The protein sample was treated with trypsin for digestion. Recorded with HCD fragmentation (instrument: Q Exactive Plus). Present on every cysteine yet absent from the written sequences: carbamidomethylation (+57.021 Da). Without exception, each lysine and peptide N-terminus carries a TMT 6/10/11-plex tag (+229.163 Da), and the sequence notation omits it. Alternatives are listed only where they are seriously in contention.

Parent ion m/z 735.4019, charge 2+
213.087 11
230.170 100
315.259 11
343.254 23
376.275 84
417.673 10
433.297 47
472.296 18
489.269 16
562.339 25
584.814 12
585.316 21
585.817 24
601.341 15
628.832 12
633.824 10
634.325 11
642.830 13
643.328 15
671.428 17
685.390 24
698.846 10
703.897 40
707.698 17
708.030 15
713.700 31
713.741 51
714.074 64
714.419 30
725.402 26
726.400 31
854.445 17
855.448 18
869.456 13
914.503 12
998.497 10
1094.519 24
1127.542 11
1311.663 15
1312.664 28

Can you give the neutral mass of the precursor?
The m/z less the proton mass (1.00728), all multiplied by 2, is 1468.789 Da.

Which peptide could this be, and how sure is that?
LEESGFSDK
Conf.: high

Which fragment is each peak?
376.275 -> y1; 725.402 -> y4; 869.456 -> y6; 998.497 -> y7; 1127.542 -> y8; 343.254 -> b1; 472.296 -> b2; 601.341 -> b3; 1094.519 -> b8; 315.259 -> a1; 230.170 -> intact tag